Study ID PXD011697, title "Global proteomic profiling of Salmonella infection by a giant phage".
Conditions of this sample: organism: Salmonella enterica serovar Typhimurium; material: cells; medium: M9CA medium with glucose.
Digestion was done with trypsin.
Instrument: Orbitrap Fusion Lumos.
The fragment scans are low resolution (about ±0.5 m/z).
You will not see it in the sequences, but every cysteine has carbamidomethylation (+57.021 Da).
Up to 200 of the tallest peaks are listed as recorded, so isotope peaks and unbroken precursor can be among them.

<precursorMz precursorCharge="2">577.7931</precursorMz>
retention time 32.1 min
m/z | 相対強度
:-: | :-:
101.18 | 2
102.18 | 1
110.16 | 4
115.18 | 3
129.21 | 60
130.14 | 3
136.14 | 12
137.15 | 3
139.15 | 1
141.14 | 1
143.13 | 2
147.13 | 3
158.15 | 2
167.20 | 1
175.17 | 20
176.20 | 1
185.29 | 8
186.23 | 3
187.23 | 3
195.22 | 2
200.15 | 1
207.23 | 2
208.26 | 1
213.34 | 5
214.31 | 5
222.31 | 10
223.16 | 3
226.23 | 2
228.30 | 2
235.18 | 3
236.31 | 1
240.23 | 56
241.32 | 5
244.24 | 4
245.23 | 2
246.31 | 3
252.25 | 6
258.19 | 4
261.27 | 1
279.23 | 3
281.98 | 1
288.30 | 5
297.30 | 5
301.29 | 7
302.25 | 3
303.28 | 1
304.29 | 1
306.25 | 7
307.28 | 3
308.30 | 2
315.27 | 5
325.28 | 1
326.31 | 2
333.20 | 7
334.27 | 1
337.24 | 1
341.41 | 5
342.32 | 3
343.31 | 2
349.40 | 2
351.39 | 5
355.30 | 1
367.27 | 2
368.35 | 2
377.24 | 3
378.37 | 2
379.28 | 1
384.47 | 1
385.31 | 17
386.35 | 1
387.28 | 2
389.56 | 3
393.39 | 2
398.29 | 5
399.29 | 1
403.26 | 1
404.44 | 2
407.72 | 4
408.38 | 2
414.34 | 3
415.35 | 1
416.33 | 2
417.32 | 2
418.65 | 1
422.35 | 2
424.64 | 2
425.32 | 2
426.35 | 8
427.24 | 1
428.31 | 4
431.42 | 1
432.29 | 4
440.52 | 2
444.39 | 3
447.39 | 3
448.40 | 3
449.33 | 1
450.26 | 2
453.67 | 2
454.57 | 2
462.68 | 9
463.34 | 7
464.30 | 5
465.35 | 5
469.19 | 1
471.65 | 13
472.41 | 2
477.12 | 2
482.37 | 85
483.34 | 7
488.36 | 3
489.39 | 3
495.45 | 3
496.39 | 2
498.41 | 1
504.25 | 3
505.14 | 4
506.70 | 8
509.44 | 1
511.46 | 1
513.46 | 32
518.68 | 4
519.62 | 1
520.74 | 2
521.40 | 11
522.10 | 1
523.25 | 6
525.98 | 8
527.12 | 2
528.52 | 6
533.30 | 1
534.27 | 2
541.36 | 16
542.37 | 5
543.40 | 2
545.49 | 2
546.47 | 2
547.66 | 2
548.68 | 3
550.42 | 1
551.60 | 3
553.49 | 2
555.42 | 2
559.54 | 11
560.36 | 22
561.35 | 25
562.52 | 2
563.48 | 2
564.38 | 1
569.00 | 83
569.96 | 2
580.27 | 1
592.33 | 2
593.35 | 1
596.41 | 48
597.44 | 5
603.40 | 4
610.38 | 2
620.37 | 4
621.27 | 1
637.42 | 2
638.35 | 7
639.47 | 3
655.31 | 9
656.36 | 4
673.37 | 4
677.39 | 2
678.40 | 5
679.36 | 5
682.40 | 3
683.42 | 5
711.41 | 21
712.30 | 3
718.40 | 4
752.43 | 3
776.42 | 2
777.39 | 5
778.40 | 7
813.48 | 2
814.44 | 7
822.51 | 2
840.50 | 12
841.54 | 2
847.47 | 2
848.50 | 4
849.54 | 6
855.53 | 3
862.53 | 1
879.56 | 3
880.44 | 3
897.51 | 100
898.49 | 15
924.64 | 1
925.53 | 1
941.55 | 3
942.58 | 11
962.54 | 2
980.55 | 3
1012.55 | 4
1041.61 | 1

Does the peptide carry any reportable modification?
No, none.

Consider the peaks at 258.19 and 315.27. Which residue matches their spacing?
Peak-to-peak difference 57.08; matches glycine (G), residue mass 57.02.

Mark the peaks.
175.17 y1, 240.23 b2-H2O, 258.19 b2, 288.30 y2, 297.30 b3-H2O, 315.27 b3, 367.27 y3-H2O, 385.31 y3, 386.35 y3 M+1, 426.35 b4-H2O, 482.37 y4, 483.34 y4 M+1, 513.46 y9^2, 541.36 b5-H2O, 542.37 b5-H2O M+1, 569.00 p-H2O^2, 596.41 y5, 597.44 y5 M+1, 655.31 b6-H2O, 673.37 b6, 711.41 y6, 712.30 y6 M+1, 752.43 b7-H2O, 840.50 y7, 841.54 y7 M+1, 897.51 y8, 898.49 y8 M+1, 980.55 b9

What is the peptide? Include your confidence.
EKGEDNPPLR
Estimated confidence: 99%
Other possibilities: none

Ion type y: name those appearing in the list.
y1, y2, y3, y4, y5, y6, y7, y8 and y9.

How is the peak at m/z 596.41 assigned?
The peak at m/z 596.41 is the ion y5, which here means the last 5 residues (NPPLR), charge 1+.

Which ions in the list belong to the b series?
b2, b3, b6 and b9.